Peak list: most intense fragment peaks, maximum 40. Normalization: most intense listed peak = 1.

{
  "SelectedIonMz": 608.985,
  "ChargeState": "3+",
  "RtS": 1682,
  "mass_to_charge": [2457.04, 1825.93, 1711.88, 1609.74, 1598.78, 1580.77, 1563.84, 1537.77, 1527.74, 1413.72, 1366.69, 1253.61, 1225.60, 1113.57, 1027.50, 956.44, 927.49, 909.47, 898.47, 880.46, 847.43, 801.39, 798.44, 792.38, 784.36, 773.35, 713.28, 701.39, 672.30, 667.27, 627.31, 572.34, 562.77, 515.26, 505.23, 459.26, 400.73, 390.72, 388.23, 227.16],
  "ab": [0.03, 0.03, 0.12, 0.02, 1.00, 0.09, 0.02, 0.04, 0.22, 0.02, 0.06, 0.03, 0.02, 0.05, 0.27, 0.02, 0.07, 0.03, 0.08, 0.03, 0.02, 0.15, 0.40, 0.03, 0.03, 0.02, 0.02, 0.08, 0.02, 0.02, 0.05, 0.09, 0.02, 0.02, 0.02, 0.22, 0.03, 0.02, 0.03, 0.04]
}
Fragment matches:
- 388.23: y4
- 459.26: y5
- 572.34: y6
- 701.39: y7
- 798.44: y8
- 927.49: y9
- 1113.57: y10
- 1413.72: y13
- 1527.74: y14
- 1598.78: y15
- 1711.88: y16
- 898.47: b8
- 1027.50: b9
- 1253.61: b11
- 627.31: b11++
- 1366.69: b12
- 390.72: y8-H2O++
- 909.47: y9-H2O
- 1580.77: y15-H2O
- 847.43: y16-H2O++
- 880.46: b8-H2O
- 1225.60: a11
Match: LLANGDKWEPEIAAAAR
P(correct): 99%
PTMs: none; Molecular formula: C81H129N23O25; Calculated monoisotopic mass: 1823.9530 Da; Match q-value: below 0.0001; Organism: Periconia digitata; Precursor neutral mass: 1823.933 Da; Residues the ladder does not order: G5-K7, A14-R17

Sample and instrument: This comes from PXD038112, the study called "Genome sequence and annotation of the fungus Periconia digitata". The origin of the sample is Periconia digitata. Protein digestion was performed with trypsin. MS instrument: timsTOF Pro.